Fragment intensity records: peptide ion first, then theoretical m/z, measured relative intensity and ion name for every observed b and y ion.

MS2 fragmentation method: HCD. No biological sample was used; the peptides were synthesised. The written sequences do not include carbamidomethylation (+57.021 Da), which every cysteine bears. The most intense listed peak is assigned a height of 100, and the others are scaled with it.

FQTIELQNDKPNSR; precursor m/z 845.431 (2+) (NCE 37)
175.119   10 (y1)
262.151   6 (y2)
276.134   63 (b2)
376.194   4 (y3)
377.182   29 (b3)
473.247   67 (y4)
490.266   2 (b4)
536.281   4 (y9 2+)
600.802   4 (y10 2+)
601.342   100 (y5)
619.309   2 (b5)
657.344   3 (y11 2+)
707.868   4 (y12 2+)
716.369   11 (y6)
830.411   24 (y7)
958.470   30 (y8)
1071.554   37 (y9)
1200.597   40 (y10)
1313.681   15 (y11)
1314.669   7 (b11)
1414.729   25 (y12)

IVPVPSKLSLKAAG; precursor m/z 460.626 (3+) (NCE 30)
147.076   2 (y2)
213.160   17 (b2)
218.114   2 (y3)
346.208   3 (y4)
394.255   4 (y8 2+)
437.771   3 (y9 2+)
459.293   2 (y5)
486.298   100 (y10 2+)
535.832   7 (y11 2+)
546.325   7 (y6)
584.358   14 (y12 2+)
659.409   5 (y7)
787.504   3 (y8)
874.536   3 (y9)
971.588   22 (y10)

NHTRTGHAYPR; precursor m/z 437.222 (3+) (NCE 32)
175.119   55 (y1)
252.109   21 (b2)
272.172   22 (y2)
322.169   10 (y5 2+)
353.157   4 (b3)
401.204   3 (y7 2+)
402.697   10 (b7 2+)
435.235   23 (y3)
479.254   11 (y8 2+)
506.272   54 (y4)
529.778   100 (y9 2+)
568.273   6 (b10 2+)
598.308   13 (y10 2+)
610.306   3 (b5)
643.331   4 (y5)
667.327   4 (b6)
801.400   5 (y7)

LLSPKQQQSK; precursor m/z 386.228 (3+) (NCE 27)
147.113   4 (y1)
227.175   13 (b2)
234.145   7 (y2)
314.207   1 (b3)
362.203   2 (y3)
373.711   20 (y6 2+)
422.238   67 (y7 2+)
465.754   100 (y8 2+)
490.262   4 (y4)
522.296   18 (y9 2+)
618.321   13 (y5)
746.416   12 (y6)
843.468   8 (y7)

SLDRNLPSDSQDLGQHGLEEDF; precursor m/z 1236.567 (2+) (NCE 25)
699.378   40 (b6)
846.363   40 (y7)
967.472   40 (b18 2+)
998.490   60 (b9)
1031.993   40 (b19 2+)
1078.996   20 (y19 2+)
1096.514   40 (b20 2+)
1144.527   40 (y10)
1154.028   100 (b21 2+)
1328.608   40 (b12)
1474.645   40 (y13)

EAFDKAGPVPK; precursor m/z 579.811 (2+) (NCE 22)
244.166   100 (y2)
479.771   40 (y9 2+)
515.290   20 (y10 2+)
568.345   20 (y6)
915.457   60 (b9)

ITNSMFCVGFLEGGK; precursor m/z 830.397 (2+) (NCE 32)
147.113   7 (y1)
204.134   9 (y2)
215.139   29 (b2)
261.156   51 (y3)
329.182   6 (b3)
390.198   41 (y4)
416.214   17 (b4)
503.282   40 (y5)
547.254   4 (b5)
557.273   1 (y10 2+)
650.351   21 (y6)
694.323   1 (b6)
707.372   97 (y7)
806.441   43 (y8)
966.471   76 (y9)
1113.540   100 (y10)
1244.580   27 (y11)
1331.612   22 (y12)
1445.655   17 (y13)
1546.703   4 (y14)

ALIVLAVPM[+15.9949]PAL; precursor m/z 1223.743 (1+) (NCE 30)
185.128   6 (b2)
203.139   1 (y2)
298.213   24 (b3)
300.192   81 (y3)
397.281   41 (b4)
447.227   8 (y4)
510.365   27 (b5)
544.280   100 (y5)
581.402   61 (b6)
643.348   9 (y6)
680.471   10 (b7)